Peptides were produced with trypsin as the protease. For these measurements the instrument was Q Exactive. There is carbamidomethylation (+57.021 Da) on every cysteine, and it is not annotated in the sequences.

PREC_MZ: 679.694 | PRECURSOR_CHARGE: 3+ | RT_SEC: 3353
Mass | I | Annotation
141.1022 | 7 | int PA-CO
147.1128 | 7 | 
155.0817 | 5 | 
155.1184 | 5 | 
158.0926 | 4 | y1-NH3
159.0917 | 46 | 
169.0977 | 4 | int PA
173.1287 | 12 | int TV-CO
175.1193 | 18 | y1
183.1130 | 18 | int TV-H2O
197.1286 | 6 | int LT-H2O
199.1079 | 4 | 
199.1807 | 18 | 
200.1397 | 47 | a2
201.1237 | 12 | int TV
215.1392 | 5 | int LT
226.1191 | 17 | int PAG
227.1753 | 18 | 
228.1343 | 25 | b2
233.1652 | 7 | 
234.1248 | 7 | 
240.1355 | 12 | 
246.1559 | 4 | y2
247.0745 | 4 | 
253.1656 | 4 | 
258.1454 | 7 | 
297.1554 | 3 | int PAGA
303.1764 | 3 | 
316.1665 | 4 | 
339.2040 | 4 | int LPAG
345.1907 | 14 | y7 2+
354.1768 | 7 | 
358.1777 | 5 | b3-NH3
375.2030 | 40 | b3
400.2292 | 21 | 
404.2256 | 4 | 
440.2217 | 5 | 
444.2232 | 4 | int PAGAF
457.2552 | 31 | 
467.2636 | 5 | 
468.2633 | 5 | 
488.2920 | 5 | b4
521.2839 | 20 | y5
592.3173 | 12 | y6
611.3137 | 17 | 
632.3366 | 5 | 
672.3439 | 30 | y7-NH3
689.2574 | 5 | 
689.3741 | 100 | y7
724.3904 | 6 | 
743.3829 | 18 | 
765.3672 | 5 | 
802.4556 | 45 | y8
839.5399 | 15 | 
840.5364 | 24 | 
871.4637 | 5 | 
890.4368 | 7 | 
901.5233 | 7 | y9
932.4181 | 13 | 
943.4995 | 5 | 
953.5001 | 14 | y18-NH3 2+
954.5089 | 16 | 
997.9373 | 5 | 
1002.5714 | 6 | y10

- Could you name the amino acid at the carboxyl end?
  It is arginine (R).

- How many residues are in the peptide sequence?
  19 residues.

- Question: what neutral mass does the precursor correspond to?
  It comes to 2036.060 Da, via (m/z − 1.00728) × 3.

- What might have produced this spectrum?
  1. NLFLTGNQM[Oxidation]TVLPAGAFAR [99%]

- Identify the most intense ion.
  Ion: y7. m/z: 689.3741. Corresponds to the last 7 residues (PAGAFAR), charge 1+.

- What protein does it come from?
  Trophoblast glycoprotein (Tpbg, Q9Z0L0), residues 95 to 113.